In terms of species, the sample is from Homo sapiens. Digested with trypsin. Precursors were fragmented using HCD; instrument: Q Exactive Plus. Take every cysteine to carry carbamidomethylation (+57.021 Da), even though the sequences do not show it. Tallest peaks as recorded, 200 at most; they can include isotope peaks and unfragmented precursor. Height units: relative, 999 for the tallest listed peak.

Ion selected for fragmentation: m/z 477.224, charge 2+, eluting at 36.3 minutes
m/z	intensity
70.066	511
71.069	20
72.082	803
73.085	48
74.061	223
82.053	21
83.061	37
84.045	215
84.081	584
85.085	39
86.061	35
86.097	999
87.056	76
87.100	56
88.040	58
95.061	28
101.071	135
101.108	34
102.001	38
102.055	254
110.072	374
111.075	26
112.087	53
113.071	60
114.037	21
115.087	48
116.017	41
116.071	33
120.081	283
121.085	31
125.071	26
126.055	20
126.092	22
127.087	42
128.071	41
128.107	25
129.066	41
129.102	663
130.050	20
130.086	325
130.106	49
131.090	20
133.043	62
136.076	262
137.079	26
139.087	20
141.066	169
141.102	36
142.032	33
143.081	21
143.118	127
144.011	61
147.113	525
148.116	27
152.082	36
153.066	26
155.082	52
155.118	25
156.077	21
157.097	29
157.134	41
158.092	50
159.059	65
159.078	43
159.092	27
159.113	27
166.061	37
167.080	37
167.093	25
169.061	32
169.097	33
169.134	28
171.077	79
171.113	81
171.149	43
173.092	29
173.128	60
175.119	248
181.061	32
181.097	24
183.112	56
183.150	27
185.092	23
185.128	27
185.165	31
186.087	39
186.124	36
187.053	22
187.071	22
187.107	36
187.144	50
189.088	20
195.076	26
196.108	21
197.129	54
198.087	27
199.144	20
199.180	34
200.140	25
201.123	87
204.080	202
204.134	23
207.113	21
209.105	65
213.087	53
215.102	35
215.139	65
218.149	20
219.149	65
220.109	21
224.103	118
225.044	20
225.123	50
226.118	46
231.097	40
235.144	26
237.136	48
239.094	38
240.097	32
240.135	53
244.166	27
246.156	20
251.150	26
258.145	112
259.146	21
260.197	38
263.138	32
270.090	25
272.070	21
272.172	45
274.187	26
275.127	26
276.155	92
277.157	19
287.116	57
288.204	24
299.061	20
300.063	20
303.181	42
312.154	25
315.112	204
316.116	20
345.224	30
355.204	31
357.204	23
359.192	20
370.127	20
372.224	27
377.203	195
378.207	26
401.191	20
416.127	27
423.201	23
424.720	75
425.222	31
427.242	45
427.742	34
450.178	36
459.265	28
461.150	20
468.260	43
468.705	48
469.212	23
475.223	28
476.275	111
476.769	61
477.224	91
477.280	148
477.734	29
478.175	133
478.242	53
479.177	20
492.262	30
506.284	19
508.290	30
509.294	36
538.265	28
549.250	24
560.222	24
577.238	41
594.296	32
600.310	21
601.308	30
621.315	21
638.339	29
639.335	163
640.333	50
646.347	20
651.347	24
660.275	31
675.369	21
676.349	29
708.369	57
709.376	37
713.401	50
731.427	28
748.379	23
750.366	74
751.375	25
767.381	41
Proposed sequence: [+26.0157]-CQYVTEK [90%]
Calculated mass: 952.4324 Da
Share of listed intensity explained: 40%
Cleavages seen: 5 of 6
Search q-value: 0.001
Precursor neutral mass: 952.433 Da
Residues the ladder does not order: Y3-V4
Peak labels: immonium V = 72.082 | y1-H2O = 129.102 | immonium K-NH3 = 84.081 | y1 = 147.113 | y1-NH3 = 130.086 | immonium Y = 136.076 | immonium E = 102.055 | immonium T = 74.061 | immonium E-H2O = 84.045 | b2 = 315.112 | y3 = 377.203 | y5 = 639.335 | immonium Q = 101.071 | y2-H2O = 258.145 | y2 = 276.155 | precursor²⁺ = 477.224 | y6-NH3 = 750.366 | a1 = 159.059 | immonium C(cam) = 133.043 | a2 = 287.116 | y5 M+1 = 640.333 | y1-H2O M+1 = 130.106 | precursor-NH3²⁺ = 468.705 | immonium V M+1 = 73.085 | b4 = 577.238 | immonium K-NH3 M+1 = 85.085 | a3 = 450.178 | immonium K = 101.108 | b5-H2O = 660.275 | y1 M+1 = 148.116 | y3 M+1 = 378.207 | immonium Y M+1 = 137.079 | y6-NH3 M+1 = 751.375 | b4-NH3 = 560.222 | a4 = 549.250 | b1 = 187.053 | y2-H2O M+1 = 259.146 | b3-NH3 = 461.150 | b2 M+1 = 316.116 | y1-NH3 M+1 = 131.090 | y3-H2O = 359.192 | y2 M+1 = 277.157